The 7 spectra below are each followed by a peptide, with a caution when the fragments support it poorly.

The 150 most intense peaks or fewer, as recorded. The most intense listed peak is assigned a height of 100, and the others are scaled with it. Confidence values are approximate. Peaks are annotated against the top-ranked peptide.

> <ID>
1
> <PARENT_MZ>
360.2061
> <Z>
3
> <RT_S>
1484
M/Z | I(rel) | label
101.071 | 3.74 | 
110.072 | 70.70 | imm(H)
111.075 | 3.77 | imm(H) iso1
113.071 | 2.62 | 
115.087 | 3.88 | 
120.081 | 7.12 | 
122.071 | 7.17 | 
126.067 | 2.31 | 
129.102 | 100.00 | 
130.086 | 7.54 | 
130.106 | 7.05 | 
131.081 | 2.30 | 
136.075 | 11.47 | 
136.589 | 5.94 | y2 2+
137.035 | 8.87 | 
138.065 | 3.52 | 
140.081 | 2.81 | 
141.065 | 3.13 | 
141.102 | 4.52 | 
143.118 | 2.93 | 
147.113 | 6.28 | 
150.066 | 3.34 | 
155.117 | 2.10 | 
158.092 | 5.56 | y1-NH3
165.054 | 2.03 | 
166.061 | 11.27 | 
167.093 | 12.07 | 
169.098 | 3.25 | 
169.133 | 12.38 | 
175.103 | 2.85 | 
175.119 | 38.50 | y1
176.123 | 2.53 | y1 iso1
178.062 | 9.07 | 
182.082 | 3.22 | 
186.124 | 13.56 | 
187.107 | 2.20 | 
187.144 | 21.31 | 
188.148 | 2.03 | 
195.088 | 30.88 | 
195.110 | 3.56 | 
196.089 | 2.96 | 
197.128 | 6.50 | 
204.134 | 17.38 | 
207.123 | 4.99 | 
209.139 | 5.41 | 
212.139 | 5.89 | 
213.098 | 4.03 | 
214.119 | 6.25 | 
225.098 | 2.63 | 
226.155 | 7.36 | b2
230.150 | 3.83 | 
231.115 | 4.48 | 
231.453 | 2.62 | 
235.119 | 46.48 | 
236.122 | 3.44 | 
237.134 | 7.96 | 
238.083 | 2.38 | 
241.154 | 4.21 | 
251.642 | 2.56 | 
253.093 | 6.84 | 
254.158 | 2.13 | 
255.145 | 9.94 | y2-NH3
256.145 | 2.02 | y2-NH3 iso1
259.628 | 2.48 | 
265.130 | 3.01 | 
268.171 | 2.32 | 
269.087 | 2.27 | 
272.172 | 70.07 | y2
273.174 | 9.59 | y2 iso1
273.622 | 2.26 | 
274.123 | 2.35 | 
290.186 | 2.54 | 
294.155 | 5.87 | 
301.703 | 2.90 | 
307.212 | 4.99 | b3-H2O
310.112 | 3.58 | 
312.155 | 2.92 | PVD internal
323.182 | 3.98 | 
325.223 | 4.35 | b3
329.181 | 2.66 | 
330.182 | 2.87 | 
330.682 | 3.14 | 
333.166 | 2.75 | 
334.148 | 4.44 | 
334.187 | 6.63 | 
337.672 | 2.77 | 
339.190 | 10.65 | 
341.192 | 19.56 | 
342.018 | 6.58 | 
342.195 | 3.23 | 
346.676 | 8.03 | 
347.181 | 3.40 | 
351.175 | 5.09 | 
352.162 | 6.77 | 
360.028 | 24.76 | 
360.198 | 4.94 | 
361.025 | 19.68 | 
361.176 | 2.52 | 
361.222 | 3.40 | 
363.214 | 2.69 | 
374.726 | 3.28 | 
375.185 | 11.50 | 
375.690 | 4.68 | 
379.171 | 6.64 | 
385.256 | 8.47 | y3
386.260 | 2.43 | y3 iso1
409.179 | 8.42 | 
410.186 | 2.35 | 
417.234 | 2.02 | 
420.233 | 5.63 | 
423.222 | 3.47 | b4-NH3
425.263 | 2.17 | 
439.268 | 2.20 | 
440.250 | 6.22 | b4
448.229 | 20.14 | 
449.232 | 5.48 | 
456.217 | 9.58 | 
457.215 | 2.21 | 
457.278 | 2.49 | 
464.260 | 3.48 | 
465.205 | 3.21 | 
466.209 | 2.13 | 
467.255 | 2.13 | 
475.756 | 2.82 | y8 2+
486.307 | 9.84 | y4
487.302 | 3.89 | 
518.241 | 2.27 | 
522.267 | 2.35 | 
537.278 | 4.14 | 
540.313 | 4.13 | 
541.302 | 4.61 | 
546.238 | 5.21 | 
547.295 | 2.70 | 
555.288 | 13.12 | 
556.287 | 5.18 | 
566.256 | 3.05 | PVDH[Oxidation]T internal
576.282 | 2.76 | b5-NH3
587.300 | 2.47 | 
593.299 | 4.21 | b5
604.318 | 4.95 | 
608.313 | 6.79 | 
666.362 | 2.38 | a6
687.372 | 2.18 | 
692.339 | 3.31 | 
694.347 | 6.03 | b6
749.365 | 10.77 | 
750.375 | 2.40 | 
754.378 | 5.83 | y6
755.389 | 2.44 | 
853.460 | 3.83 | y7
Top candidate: KPVDH[Oxidation]TLPR [0.90]
Share of listed intensity explained: 27%
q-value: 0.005

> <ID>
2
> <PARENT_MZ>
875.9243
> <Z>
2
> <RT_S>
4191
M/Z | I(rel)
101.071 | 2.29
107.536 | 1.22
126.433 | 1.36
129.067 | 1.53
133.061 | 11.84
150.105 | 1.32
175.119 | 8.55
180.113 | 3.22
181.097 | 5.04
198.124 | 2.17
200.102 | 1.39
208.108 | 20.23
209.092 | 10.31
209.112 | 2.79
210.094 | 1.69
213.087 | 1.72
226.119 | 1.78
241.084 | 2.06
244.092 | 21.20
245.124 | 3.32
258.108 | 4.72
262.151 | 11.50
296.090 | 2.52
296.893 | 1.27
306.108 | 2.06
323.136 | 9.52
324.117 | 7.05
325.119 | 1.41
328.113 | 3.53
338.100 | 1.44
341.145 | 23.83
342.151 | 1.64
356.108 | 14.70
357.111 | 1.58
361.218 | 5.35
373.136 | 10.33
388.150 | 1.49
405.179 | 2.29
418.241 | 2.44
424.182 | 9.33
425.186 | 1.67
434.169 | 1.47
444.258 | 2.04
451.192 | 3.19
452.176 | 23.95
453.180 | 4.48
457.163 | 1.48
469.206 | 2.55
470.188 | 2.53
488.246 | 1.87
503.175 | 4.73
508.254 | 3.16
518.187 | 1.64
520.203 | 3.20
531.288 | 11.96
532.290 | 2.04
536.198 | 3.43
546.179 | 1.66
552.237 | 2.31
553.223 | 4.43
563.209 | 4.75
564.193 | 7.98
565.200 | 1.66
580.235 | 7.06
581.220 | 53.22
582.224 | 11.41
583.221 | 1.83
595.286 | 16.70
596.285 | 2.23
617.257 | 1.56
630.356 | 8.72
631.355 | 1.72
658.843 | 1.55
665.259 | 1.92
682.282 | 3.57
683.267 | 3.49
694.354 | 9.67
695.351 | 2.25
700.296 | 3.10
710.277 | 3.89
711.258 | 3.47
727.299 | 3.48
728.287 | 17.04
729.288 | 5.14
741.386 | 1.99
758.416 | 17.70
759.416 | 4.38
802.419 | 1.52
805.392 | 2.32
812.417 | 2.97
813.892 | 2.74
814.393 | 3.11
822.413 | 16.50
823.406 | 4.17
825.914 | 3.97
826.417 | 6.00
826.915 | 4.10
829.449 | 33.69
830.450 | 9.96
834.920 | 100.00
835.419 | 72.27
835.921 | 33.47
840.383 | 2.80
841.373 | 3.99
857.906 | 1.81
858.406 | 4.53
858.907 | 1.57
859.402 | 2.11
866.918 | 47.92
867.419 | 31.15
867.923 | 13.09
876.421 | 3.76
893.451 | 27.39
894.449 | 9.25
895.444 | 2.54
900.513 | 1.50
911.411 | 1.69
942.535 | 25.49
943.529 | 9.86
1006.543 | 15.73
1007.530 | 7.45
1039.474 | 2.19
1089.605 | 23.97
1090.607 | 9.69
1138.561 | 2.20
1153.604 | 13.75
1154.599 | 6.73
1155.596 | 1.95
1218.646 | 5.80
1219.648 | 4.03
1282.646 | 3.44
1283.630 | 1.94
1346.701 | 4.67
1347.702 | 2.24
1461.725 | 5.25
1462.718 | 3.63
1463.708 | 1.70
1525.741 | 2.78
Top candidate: unassigned

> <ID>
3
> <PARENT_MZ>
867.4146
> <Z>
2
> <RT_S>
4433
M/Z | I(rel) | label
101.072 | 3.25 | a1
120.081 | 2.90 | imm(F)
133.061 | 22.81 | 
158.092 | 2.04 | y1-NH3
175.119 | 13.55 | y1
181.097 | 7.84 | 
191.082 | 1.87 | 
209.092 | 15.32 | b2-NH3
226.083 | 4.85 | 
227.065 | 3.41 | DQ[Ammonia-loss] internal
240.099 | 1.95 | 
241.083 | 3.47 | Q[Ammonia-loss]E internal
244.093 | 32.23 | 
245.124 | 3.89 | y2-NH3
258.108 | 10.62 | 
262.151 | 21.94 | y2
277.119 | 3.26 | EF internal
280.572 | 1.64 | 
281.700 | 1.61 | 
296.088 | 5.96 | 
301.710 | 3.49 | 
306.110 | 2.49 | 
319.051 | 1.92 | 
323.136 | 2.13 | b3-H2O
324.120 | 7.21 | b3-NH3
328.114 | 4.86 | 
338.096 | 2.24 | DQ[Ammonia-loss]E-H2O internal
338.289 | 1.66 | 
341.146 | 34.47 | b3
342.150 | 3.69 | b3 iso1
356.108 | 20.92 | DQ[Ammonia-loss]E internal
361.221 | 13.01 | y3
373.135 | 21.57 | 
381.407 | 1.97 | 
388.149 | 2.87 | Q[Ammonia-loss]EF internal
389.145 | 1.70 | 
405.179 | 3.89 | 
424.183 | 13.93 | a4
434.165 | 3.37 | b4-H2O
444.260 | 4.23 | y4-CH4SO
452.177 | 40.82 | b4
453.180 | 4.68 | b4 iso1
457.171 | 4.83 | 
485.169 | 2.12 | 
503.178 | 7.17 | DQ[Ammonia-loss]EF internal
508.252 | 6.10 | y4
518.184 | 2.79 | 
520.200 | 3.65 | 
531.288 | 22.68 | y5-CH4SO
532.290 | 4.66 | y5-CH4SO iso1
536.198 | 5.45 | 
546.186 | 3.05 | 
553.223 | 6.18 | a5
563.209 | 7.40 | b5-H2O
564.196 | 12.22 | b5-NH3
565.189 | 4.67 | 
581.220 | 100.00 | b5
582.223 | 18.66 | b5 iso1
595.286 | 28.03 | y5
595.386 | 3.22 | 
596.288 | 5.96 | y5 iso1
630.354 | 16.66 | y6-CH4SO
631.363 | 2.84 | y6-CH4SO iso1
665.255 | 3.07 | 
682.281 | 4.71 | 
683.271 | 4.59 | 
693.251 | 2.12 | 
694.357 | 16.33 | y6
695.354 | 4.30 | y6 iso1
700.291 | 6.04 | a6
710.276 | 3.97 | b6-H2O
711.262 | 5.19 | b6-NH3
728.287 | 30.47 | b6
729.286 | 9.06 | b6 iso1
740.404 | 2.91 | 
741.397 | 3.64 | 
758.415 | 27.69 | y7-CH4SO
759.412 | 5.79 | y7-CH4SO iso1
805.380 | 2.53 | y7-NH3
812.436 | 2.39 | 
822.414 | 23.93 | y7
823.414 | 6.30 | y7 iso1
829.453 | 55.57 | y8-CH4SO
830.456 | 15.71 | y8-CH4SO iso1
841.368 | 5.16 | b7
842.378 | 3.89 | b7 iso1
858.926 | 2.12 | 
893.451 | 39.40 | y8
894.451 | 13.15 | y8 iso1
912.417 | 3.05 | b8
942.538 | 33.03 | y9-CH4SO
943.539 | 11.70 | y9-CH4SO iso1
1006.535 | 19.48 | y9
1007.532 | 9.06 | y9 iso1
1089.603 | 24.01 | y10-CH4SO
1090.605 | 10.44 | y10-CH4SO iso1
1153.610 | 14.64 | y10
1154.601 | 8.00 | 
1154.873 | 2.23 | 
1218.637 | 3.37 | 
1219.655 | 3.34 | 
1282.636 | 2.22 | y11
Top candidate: QPDQ[Ammonia-loss]EFLAQVSM[Oxidation]VSR [0.55]; or Q[Ammonia-loss]PDQEFLAQVSM[Oxidation]VSR [0.20]
The doubt is over which residue is modified.

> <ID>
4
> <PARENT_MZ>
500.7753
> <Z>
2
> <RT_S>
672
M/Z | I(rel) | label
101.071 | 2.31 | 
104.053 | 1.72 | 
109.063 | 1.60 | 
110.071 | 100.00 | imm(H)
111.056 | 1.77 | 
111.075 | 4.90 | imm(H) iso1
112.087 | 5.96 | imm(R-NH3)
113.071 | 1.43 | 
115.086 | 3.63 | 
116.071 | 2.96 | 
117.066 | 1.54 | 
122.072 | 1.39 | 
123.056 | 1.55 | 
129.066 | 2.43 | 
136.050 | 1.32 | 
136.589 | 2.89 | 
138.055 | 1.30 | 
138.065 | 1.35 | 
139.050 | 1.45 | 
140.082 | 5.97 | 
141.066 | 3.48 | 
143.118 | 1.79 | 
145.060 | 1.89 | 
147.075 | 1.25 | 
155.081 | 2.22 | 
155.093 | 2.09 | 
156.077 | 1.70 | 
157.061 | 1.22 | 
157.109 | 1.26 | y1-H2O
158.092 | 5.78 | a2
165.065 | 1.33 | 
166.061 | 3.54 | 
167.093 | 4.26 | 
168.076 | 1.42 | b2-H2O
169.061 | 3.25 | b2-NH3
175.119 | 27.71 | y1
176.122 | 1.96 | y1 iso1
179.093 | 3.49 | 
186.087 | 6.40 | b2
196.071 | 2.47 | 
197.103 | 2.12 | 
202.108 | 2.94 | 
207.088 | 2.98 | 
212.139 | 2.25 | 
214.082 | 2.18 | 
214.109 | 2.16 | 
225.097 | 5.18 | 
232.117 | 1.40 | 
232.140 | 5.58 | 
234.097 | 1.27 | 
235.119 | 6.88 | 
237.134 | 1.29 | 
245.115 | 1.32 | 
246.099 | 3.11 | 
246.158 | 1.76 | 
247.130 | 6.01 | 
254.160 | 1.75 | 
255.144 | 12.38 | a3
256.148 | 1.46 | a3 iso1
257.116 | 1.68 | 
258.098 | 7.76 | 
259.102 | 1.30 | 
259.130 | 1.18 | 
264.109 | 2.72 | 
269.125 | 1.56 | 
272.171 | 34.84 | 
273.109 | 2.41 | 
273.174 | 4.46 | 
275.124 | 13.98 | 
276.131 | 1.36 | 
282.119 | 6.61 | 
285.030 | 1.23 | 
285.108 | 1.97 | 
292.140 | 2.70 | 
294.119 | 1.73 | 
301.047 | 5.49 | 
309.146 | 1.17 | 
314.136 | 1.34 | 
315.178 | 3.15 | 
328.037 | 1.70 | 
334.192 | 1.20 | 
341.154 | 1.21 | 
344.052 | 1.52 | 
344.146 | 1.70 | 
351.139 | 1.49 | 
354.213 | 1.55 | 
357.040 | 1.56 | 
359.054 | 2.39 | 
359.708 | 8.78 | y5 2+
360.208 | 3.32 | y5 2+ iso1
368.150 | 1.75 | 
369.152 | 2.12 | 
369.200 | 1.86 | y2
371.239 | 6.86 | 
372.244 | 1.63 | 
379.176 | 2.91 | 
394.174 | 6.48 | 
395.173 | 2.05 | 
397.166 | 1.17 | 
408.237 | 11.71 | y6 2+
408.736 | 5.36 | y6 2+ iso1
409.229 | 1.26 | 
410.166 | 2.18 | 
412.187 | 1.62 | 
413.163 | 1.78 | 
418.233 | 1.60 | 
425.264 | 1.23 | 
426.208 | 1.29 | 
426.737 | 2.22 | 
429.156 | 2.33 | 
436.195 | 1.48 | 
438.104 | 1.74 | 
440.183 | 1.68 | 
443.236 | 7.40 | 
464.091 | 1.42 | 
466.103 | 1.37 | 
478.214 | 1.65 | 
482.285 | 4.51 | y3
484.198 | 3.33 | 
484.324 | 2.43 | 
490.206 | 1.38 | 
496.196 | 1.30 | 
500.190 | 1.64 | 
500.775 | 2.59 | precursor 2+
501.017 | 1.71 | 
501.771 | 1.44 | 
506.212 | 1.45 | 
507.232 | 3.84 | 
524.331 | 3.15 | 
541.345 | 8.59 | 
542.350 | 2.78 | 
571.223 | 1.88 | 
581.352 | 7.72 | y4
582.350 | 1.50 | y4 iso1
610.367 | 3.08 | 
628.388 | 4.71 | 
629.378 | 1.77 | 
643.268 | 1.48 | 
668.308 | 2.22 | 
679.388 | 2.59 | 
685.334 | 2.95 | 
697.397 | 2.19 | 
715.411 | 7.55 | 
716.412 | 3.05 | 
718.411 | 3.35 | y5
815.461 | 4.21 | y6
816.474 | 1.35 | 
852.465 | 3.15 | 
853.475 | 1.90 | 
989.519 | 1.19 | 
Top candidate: ANPHVIH[Carbamidomethyl]R [0.75]

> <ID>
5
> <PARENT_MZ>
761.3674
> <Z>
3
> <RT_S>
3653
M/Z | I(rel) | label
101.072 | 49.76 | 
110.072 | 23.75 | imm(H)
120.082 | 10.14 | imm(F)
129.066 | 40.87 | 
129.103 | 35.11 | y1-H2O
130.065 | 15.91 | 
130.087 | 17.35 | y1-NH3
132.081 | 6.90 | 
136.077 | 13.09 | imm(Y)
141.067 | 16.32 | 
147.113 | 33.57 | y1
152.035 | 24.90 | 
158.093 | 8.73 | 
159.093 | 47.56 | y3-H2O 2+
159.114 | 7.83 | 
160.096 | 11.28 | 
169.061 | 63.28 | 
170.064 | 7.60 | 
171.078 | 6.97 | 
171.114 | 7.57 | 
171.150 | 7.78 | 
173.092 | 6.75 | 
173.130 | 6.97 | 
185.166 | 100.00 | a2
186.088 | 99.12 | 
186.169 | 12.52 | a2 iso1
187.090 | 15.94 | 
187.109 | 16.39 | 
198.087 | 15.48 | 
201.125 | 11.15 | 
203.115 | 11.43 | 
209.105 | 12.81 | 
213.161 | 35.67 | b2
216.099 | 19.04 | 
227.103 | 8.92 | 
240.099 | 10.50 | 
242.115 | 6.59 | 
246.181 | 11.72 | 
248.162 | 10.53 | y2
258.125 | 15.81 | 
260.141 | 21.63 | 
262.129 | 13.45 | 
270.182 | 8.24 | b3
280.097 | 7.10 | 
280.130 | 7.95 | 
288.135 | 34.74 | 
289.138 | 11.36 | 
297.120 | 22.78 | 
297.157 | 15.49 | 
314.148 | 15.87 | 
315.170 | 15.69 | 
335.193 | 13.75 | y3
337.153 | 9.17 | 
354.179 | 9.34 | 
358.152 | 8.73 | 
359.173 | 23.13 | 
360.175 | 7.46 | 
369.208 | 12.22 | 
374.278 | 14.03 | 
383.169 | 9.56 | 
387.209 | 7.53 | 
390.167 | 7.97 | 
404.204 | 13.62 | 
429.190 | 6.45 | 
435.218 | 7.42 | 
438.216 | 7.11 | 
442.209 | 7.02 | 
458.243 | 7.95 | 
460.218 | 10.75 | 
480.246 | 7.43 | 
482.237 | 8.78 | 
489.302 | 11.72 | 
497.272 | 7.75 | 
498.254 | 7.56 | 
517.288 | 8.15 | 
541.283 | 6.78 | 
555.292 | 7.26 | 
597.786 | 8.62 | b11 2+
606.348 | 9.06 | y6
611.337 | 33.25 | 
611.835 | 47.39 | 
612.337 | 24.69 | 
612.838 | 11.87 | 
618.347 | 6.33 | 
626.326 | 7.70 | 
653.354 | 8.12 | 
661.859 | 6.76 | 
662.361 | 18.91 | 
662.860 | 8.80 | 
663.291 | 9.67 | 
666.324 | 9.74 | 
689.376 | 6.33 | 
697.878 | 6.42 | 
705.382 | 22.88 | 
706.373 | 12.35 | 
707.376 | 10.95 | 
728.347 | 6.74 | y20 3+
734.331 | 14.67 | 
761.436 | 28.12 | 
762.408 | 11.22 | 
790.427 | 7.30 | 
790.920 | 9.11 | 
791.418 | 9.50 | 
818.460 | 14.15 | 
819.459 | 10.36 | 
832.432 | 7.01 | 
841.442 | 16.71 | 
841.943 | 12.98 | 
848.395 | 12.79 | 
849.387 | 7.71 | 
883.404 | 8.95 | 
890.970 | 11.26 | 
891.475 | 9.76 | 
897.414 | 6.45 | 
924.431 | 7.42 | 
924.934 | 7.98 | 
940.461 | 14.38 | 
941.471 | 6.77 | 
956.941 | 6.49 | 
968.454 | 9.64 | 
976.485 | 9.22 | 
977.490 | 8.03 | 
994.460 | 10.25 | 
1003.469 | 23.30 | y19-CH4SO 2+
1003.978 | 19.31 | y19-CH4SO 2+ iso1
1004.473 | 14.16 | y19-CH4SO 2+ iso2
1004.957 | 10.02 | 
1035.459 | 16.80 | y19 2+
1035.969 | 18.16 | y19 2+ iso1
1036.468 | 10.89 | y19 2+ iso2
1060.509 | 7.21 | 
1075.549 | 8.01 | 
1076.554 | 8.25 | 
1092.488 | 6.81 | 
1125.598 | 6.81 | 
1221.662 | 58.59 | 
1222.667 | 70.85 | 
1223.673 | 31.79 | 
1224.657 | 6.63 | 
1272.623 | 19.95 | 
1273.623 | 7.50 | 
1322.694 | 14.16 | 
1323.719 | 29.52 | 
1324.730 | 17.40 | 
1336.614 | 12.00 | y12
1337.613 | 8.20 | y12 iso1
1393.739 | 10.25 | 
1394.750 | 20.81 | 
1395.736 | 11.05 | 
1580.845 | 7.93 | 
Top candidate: VLGTFGYHAPEYAM[Oxidation]TGTLSTK and a sodium ion in place of a proton (+21.982 Da), position not fixed by the fragments [0.40]

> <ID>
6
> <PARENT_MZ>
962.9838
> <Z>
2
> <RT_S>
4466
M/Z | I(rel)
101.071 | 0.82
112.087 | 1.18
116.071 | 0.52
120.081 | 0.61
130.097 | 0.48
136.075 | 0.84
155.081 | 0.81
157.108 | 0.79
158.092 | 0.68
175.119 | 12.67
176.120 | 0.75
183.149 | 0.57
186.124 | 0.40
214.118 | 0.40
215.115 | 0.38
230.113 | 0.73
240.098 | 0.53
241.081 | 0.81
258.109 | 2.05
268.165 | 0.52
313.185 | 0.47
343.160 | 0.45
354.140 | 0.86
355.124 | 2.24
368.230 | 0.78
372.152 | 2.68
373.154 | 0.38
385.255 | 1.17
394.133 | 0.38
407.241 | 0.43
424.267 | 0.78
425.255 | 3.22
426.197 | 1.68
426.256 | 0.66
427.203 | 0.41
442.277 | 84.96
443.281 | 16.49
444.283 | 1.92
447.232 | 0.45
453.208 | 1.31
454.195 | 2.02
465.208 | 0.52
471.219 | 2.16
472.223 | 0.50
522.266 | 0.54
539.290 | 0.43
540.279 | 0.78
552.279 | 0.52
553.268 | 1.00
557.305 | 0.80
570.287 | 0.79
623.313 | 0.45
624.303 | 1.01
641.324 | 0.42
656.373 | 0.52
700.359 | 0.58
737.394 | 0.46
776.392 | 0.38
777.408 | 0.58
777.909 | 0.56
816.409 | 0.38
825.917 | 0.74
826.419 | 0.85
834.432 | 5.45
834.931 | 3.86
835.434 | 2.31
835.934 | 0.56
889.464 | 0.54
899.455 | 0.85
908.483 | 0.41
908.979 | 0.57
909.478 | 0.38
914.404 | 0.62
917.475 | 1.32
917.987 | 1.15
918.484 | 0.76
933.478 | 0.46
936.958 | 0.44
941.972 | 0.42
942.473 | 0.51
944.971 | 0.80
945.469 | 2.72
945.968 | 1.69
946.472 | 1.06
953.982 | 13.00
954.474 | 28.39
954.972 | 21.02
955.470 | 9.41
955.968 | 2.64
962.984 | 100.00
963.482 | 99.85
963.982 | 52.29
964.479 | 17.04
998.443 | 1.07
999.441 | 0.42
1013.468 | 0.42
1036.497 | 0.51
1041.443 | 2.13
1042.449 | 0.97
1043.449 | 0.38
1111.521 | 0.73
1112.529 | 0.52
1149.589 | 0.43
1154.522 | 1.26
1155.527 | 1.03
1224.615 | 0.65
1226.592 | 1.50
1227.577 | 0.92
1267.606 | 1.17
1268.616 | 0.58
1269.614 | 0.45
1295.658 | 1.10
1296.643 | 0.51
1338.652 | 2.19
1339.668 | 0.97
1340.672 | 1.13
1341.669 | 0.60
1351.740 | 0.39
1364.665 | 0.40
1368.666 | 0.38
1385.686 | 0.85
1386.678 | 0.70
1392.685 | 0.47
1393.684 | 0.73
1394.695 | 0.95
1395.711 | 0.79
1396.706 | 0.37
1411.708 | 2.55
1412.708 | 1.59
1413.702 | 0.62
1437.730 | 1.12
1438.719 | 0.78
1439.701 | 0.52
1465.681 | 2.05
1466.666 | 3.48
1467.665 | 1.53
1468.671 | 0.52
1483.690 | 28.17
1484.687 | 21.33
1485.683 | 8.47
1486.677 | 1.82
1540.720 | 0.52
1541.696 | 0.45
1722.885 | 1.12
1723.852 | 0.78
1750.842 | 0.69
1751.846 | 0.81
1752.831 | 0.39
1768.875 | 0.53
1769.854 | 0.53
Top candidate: no confident match

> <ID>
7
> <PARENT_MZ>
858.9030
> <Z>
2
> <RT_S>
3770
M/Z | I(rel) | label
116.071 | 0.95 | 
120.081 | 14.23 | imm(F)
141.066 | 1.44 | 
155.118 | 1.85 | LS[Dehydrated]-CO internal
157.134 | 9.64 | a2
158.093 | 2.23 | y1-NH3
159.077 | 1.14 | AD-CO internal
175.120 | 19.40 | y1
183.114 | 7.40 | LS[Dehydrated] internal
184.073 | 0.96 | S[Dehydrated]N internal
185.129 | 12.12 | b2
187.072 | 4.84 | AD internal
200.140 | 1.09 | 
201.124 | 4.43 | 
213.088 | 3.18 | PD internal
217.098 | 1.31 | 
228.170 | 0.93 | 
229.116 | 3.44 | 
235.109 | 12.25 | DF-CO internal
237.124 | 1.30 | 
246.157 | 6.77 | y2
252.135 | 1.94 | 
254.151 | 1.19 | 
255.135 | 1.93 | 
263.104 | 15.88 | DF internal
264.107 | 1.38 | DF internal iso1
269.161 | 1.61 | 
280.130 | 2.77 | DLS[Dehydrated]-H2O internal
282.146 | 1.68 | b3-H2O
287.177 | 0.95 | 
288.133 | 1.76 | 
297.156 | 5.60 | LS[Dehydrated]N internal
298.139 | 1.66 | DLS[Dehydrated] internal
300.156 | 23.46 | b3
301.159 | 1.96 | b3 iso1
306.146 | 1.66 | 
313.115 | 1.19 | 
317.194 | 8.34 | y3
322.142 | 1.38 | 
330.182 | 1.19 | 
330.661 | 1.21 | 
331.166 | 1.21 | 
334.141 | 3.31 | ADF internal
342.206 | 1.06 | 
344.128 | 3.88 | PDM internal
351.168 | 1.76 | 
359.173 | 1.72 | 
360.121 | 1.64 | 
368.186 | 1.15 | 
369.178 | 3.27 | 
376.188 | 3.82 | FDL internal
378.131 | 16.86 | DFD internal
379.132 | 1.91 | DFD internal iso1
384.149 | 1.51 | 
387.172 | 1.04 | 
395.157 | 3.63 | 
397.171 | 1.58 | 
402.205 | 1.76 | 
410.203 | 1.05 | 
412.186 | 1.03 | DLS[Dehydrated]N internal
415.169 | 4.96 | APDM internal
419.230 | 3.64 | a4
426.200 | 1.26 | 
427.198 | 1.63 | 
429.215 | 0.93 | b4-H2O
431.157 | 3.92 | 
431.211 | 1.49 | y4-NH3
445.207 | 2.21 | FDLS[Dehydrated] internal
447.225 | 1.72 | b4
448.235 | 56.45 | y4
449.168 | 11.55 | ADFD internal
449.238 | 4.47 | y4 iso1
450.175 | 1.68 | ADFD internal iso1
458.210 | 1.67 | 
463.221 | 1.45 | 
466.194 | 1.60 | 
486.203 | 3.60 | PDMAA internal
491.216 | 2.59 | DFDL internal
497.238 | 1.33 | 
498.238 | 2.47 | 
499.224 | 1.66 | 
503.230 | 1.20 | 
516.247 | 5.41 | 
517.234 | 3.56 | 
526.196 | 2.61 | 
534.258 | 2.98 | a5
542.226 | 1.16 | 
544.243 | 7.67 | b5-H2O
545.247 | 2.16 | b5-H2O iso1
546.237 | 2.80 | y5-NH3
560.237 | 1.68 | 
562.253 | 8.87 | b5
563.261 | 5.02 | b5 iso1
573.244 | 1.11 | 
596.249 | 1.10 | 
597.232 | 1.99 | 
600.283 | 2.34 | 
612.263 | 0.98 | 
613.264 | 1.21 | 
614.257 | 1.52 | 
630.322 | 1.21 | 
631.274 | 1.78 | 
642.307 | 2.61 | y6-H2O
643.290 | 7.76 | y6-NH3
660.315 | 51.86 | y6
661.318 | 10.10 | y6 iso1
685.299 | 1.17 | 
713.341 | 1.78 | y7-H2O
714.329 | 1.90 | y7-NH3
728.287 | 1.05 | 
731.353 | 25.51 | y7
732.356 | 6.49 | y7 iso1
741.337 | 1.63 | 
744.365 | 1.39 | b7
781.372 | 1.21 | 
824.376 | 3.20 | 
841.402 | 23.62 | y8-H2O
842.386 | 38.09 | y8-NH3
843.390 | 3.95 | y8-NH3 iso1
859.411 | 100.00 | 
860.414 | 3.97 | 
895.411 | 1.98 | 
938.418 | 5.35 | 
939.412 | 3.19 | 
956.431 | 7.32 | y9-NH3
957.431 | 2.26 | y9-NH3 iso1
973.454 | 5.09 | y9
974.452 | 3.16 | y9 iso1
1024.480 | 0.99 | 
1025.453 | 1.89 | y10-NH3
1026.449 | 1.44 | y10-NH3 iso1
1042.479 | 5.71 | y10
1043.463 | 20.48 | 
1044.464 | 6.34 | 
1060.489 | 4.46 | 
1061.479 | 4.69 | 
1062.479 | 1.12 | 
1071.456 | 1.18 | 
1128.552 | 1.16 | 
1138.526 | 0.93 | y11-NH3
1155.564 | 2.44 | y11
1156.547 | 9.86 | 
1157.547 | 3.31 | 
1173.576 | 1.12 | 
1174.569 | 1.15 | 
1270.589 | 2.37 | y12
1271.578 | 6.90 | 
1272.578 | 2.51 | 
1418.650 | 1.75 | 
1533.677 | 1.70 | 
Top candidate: IADFDLS[Dehydrated]NQAPDMAAR [0.70]

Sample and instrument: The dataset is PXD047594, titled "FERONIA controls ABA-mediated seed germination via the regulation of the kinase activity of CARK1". Sample origin: Arabidopsis thaliana. Recorded for this sample: material: immunoprecipitated protein; extract: immunoprecipitation, tryptic digest. The digesting enzyme was trypsin. Run on Q Exactive HF, fragmented with HCD.